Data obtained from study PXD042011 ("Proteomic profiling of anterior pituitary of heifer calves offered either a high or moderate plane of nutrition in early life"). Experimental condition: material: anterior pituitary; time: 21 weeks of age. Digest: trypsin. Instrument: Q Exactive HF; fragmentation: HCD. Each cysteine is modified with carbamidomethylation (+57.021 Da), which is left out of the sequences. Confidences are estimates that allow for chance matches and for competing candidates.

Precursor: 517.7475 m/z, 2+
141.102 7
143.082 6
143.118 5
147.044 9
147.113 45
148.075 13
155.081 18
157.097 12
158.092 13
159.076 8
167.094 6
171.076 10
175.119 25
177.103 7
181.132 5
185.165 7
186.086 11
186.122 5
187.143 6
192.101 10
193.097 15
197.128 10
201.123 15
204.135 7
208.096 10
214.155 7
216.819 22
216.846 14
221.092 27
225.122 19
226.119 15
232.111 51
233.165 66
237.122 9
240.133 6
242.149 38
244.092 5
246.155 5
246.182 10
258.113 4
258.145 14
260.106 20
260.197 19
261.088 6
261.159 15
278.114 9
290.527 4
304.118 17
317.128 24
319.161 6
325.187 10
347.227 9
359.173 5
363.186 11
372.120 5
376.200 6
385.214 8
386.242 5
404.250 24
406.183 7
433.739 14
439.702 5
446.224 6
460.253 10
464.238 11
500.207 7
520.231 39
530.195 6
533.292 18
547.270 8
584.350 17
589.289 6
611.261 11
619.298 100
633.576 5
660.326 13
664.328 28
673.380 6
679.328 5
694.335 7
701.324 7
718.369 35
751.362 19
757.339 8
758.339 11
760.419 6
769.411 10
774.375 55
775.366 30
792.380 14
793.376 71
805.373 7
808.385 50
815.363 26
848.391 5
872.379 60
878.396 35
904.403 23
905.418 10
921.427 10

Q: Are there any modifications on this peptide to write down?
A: No, nothing to report.

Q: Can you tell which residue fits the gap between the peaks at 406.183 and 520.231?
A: Peak-to-peak difference 114.048; matches asparagine (N), residue mass 114.043.

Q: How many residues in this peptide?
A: Length: 9 residues.

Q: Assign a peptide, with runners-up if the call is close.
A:
#1 GVCVVNCAR - 99%

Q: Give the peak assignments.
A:
619.298 → y5
520.231 → y4
878.396 → y7
718.369 → y6
175.119 → y1
317.128 → b3
158.092 → y1-NH3
157.097 → b2
406.183 → y3
439.702 → y7²⁺
246.155 → y2
Probably co-isolated: YGGFM(+15.99)TSEK, 2+, precursor 518.23. Ions: y1 147.113, b2 221.092, b3 278.114, y3 363.186, y4 464.238, y6 758.339, y7 815.363, y8 872.379